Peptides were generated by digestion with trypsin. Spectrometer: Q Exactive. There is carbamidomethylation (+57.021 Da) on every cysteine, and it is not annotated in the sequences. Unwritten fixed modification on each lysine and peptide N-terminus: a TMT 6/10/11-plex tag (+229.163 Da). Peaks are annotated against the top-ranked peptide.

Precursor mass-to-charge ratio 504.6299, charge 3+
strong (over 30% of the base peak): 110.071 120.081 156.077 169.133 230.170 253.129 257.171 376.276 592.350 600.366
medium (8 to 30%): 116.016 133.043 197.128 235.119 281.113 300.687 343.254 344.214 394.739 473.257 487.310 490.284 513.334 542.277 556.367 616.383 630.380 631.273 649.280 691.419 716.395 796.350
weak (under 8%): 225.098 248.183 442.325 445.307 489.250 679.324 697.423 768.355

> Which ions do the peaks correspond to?
110.071 Imm-H; 133.043 Imm-C(cam); 156.077 y1; 230.170 tag ion; 235.119 y2-H2O; 253.129 y2; 343.254 b1; 442.325 b2; 556.367 b4; 630.380 b8++; 697.423 y4; 716.395 b5

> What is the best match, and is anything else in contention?
#1 IVGGCVSKPH 99%